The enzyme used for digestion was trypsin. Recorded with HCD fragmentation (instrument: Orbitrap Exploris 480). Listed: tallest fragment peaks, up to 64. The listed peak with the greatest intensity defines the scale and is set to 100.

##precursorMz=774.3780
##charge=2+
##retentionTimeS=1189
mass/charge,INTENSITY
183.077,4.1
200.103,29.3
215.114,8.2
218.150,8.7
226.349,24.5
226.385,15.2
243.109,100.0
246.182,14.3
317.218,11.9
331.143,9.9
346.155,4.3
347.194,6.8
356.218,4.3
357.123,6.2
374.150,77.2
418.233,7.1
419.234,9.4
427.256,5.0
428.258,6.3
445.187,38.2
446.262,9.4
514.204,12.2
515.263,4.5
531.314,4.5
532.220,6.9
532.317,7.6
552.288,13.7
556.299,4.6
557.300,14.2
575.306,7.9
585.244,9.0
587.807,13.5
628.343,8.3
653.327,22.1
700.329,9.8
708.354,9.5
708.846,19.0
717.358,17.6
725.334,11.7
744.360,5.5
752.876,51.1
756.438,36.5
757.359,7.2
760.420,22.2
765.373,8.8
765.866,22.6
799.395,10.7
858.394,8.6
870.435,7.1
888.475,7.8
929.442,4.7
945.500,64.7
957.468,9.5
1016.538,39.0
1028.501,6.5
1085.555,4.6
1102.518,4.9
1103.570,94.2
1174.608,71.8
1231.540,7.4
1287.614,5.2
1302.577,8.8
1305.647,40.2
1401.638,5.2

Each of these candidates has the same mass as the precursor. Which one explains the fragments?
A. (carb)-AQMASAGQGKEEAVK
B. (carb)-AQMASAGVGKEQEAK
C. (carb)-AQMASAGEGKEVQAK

Choice A, (carb)-AQMASAGQGKEEAVK. How many b and y ions does each candidate match? 22 for A, 17 for B and 16 for C.

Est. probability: 0.90
Annotated peaks: 243.11 is b2, 1103.57 is y11, 374.15 is b3, 1174.61 is y12, 945.50 is y9, 1305.65 is y13, 1016.54 is y10, 445.19 is b4, 765.87 is precursor-NH3^2+, 760.42 is y7, 653.33 is y13^2+, 708.85 is y14-NH3^2+, 717.36 is y14^2+, 246.18 is y2, 552.29 is y11^2+, 587.81 is y12^2+, 514.20 is b5-H2O, 317.22 is y3, 331.14 is int QMA, 708.35 is y14-H2O^2+, 446.26 is y4, 585.24 is b6-H2O, 765.37 is precursor-H2O^2+, 1302.58 is b13, 215.11 is a2, 575.31 is y5, 888.48 is y8, 1231.54 is b12, 532.22 is b5, 357.12 is b3-NH3, 1401.64 is b14, 1085.56 is y11-H2O, 346.16 is a3